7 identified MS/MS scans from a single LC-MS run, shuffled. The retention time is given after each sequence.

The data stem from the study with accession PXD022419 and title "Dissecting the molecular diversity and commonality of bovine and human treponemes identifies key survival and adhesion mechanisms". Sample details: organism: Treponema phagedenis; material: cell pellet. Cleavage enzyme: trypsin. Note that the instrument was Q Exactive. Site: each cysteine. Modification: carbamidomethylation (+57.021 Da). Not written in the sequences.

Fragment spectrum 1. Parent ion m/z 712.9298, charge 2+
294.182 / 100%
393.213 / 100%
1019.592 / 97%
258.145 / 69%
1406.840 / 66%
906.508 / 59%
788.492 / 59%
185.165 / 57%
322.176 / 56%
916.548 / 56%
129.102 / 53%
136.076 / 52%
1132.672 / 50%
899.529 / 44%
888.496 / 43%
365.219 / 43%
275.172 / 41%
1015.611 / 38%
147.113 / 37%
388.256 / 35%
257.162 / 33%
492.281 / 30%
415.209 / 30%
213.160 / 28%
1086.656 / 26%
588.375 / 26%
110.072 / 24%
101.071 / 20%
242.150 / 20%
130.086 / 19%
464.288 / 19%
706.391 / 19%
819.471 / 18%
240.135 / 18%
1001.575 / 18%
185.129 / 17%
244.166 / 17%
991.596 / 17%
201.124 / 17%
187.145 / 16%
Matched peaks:
147.113  y_1
275.172  y_2
388.256  y_3
588.375  y_5
788.492  y_7
916.548  y_8
1015.611  y_9
1086.656  y_10
129.102  y_1-H2O
130.086  y_1-NH3
257.162  y_2-H2O
258.145  y_2-NH3
899.529  y_8-NH3
322.176  b_3-NH3
393.213  b_4-NH3
492.281  b_5-NH3
706.391  b_7-H2O
819.471  b_8-H2O
906.508  b_9-H2O
1019.592  b_10-H2O
1132.672  b_11-H2O
101.071  a_1
185.129  LA internal
201.124  SL internal
242.150  IQ internal
Ranked matches:
  QPLAVQSLSLIQK (almost certain, 98%)
tR = 55.7 min

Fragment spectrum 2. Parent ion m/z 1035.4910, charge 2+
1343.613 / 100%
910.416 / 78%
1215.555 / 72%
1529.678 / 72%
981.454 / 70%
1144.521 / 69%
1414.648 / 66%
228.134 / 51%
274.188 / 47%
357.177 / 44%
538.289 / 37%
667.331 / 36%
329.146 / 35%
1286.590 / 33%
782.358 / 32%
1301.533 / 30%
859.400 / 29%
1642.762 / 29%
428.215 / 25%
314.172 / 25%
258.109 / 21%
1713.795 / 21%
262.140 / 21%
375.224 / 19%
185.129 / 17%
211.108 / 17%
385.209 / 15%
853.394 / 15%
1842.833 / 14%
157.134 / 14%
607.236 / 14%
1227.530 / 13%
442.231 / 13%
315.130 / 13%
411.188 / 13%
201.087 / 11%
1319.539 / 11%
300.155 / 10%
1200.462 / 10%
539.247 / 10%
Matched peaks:
262.140  y_2
375.224  y_3
538.289  y_4
667.331  y_5
782.358  y_6
853.394  y_7
910.416  y_8
981.454  y_9
1144.521  y_10
1215.555  y_11
1286.590  y_12
1343.613  y_13
1414.648  y_14
1529.678  y_15
1642.762  y_16
1713.795  y_17
1842.833  y_18
228.134  b_2
357.177  b_3
428.215  b_4
211.108  b_2-NH3
411.188  b_4-NH3
157.134  AL-CO internal
185.129  AL internal
201.087  EA internal
258.109  QE internal
300.155  ALD internal
314.172  EAL internal
315.130  DAGA internal
329.146  QEA internal
442.231  QEAL internal
Ranked matches:
  VQEALDAGAAYAGADEYIDK (almost certain, 99%)
tR = 54.2 min

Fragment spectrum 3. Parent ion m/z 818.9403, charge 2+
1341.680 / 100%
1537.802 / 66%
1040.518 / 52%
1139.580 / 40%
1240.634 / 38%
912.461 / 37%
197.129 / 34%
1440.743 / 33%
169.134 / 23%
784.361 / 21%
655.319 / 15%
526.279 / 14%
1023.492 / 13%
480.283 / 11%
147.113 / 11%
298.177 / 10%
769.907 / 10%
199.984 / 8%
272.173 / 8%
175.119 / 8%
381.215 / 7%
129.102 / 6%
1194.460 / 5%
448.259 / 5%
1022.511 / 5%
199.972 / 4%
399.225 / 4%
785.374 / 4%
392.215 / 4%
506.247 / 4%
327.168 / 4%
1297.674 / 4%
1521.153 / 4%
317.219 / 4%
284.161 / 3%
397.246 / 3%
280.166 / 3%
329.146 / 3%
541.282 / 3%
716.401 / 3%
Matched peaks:
175.119  y_1
526.279  y_4
655.319  y_5
784.361  y_6
912.461  y_7
1040.518  y_8
1139.580  y_9
1240.634  y_10
1341.680  y_11
1440.743  y_12
1537.802  y_13
197.129  b_2
397.246  b_4
1022.511  y_8-H2O
1023.492  y_8-NH3
480.283  b_5-H2O
1297.674  b_12-H2O
169.134  a_2
280.166  PVT-H2O internal
298.177  PVT internal
399.225  PVTT internal
Ranked matches:
  VPVTTVQKEEFGFR (almost certain, 99%)
tR = 42.8 min

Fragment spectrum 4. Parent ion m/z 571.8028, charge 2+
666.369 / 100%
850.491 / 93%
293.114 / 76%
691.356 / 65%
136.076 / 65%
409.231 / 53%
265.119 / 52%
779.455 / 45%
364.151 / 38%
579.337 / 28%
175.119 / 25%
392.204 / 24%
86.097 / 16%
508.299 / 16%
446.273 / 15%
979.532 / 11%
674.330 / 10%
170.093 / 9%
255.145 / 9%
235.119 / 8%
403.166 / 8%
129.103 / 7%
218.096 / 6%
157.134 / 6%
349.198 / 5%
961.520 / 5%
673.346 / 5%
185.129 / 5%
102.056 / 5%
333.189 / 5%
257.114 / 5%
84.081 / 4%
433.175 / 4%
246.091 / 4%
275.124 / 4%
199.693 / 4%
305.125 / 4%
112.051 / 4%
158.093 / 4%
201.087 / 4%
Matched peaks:
175.119  y_1
409.231  y_3
508.299  y_4
579.337  y_5
666.369  y_6
779.455  y_7
850.491  y_8
979.532  y_9
293.114  b_2
364.151  b_3
158.093  y_1-NH3
392.204  y_3-NH3
961.520  y_9-H2O
265.119  a_2
157.134  AL-CO internal
185.129  AL internal
201.087  EA internal
235.119  PH internal
86.097  immonium L/I
102.056  immonium E
136.076  immonium Y
Ranked matches:
  YEALSAVPHR (almost certain, 99%)
tR = 31.5 min

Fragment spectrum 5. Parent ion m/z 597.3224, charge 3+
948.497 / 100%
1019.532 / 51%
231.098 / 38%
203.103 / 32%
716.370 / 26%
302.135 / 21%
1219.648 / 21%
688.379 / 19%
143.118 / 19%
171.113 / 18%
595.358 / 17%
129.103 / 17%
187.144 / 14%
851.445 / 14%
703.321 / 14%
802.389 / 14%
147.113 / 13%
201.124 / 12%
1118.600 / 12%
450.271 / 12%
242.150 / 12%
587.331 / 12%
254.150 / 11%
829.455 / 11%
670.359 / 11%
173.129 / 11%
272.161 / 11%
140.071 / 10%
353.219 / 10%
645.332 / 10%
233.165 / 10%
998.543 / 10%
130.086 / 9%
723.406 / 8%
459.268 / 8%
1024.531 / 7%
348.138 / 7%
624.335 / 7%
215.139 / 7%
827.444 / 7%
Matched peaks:
147.113  y_1
450.271  y_4
587.331  y_5
688.379  y_6
851.445  y_7
948.497  y_8
1019.532  y_9
1118.600  y_10
1219.648  y_11
231.098  b_2
302.135  b_3
129.103  y_1-H2O
130.086  y_1-NH3
203.103  a_2
143.118  AV-CO internal
171.113  AV internal
173.129  VT-CO internal
201.124  VT internal
242.150  AVA internal
254.150  AVT-H2O internal
272.161  AVT internal
703.321  PYTHGF internal
Ranked matches:
  TEAVAVTVAPYTHGFVK (almost certain, 99%)
Likely co-fragmented peptide: MSFLAADVNAR (2+, m/z 597.80): y_4 459.268, y_6 645.332, y_7 716.370, y_8 829.455
tR = 49.3 min

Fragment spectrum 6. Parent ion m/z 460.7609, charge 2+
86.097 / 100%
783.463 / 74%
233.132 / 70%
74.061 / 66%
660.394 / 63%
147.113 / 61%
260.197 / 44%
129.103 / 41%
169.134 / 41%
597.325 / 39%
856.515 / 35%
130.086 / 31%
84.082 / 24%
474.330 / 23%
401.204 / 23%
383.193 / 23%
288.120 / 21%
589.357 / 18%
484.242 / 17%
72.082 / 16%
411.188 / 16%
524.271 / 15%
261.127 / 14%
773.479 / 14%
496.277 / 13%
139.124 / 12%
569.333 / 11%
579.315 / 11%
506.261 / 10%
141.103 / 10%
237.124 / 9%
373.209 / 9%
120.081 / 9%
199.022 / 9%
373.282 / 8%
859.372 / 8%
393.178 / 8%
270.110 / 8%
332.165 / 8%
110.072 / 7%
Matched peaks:
147.113  y_1
260.197  y_2
373.282  y_3
474.330  y_4
589.357  y_5
660.394  y_6
773.479  y_7
261.127  b_2
332.165  b_3
129.103  y_1-H2O
130.086  y_1-NH3
383.193  b_4-CH4SO
484.242  b_5-CH4SO
597.325  b_6-CH4SO
233.132  a_2
270.110  ADT-H2O internal
288.120  ADT internal
401.204  LADT internal
74.061  immonium T
84.082  immonium K-NH3
86.097  immonium L/I
Ranked matches:
  M[+15.9949]LADTIIK (almost certain, 99%)
tR = 38.1 min

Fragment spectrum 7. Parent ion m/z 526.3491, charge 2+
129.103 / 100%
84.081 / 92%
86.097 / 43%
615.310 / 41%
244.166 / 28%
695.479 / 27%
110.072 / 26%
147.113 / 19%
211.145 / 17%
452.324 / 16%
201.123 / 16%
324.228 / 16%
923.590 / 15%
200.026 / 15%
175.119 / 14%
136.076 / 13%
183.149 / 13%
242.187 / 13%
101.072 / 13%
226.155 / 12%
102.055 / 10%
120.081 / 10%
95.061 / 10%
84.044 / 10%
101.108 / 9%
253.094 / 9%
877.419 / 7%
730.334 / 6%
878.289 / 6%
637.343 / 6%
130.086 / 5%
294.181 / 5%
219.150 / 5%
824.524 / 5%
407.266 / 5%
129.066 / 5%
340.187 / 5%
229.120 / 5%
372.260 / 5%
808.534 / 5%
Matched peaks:
147.113  y_1
244.166  y_2
372.260  y_3
695.479  y_6
824.524  y_7
923.590  y_8
808.534  b_7
129.103  y_1-H2O
130.086  y_1-NH3
226.155  y_2-H2O
211.145  b_2-NH3
340.187  b_3-NH3
101.108  a_1
324.228  PLL internal
452.324  PLLK internal
84.044  immonium E-H2O
84.081  immonium K-NH3
86.097  immonium L/I
102.055  immonium E
Ranked matches:
  KVEPLLKPK (almost certain, 99%)
tR = 20.8 min